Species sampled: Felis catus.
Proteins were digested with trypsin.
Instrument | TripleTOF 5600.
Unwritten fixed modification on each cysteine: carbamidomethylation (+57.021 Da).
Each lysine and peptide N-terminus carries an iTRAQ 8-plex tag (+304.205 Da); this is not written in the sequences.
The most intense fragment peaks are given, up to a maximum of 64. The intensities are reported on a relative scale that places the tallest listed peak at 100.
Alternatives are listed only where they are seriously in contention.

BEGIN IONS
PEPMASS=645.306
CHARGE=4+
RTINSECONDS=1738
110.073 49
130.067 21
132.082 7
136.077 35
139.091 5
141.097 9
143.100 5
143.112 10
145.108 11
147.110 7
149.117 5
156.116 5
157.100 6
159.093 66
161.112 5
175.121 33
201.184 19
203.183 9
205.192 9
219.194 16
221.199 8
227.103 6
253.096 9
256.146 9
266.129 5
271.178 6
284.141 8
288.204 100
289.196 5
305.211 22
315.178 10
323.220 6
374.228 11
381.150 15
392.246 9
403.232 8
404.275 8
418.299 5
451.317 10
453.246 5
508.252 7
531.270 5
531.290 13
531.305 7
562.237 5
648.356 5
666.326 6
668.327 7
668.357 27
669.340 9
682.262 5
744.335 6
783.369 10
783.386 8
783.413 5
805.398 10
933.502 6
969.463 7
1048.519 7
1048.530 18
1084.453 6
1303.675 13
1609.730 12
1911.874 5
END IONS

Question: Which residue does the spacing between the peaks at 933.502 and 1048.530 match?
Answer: The gap is 115.028, which matches aspartate (D), residue mass 115.027.

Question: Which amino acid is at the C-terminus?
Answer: Residue: arginine (R).

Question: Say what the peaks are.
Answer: y(1) +R = 175.121 | y(2) +L = 288.204 | y(3) +D = 403.232 | y(4) +Q = 531.290 | y(5) +H = 668.357 | y(6) +D = 783.369 | y(7) +W = 969.463 | b(1) +S = 392.246 | b(3) +QQ = 648.356 | b(5) +ER = 933.502 | b(6) +D = 1048.530 | b(8)^2 +PW = 666.326 | b(10) +YD = 1609.730 | y(2)-NH3 = 271.178 | DH internal = 253.096 | PW-CO internal = 256.146 | PW internal = 284.141 | DHQ internal = 381.150 | immonium H = 110.073 | immonium Y = 136.077 | immonium W = 159.093 | tag ion = 305.211

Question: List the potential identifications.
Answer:
- SQQERDPWYDWDHQDLR - very high, 99%

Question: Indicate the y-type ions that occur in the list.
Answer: y1, y2, y3, y4, y5, y6 and y7.

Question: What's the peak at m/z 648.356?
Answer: m/z 648.356: b(3), the first 3 residues (SQQ), charge 1+.

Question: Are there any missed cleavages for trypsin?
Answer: 1 altogether: after R5.